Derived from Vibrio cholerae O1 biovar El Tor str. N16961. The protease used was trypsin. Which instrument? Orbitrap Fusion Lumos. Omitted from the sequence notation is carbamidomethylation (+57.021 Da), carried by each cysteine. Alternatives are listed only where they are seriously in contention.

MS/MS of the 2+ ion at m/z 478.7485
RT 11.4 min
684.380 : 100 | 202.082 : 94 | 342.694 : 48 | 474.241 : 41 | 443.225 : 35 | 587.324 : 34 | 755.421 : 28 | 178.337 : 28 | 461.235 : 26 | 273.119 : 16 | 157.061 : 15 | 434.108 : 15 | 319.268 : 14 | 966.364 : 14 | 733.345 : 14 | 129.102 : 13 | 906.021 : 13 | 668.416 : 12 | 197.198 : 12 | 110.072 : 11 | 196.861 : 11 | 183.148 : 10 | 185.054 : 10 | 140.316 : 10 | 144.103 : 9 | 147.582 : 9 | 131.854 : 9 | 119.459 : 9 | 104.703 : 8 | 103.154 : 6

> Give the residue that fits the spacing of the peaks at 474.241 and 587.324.
The gap comes to 113.083. The residue that fits is leucine or isoleucine (L/I), residue mass 113.084.

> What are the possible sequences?
SNAPLNQGR
Certainty: confident, 99%

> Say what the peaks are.
b2-NH3 = 185.05, b2 = 202.08, b3 = 273.12, y6^2 = 342.69, y4 = 474.24, y5 = 587.32, y6 = 684.38, y7 = 755.42

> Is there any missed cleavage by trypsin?
None.

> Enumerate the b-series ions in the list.
b2 and b3.

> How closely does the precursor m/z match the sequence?
By calculation the m/z is 478.7490, which means an error of -1.1 ppm.

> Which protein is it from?
Ubiquinol-cytochrome c reductase iron-sulfur subunit (VC_0573, Q9KUE8), residues 2 to 10.